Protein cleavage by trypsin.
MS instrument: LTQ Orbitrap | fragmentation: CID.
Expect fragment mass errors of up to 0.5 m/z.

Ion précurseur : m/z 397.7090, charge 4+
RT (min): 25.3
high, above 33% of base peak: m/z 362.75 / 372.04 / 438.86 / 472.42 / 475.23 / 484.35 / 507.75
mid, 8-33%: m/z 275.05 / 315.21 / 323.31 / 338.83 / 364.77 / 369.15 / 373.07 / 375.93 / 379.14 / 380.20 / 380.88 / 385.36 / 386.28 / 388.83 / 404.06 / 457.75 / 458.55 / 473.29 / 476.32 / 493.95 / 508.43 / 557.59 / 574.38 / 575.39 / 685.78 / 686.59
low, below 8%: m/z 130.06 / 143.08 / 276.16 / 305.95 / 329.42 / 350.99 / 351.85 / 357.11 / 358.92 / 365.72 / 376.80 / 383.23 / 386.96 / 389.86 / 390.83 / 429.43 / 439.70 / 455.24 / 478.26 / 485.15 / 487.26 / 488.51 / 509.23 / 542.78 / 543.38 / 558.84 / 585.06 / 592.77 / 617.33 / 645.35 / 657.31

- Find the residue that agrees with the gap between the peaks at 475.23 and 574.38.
  With a residue mass of 99.07, valine (V) matches the gap of 99.15.

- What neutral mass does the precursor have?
  The calculation (m/z − 1.00728) × 4 returns 1586.807 Da.

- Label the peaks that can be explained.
  y5	475.23
y6 +V	574.38
y7 +A	645.35
y7++	323.31
y13+++	484.35
b7++	472.42
b8++ +A	507.75
b9++ +V	557.59
b9+++	372.04
b10++ +A	592.77
b12++ +EG	685.78
b12+++	457.75
y4-H2O	386.28
b2 or y3	275.05
y12+++ or b11+++	438.86
y5 isotope	476.32
y6 isotope	575.39

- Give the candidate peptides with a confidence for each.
  HHFRVEHAVAEGAK - almost certain, 99%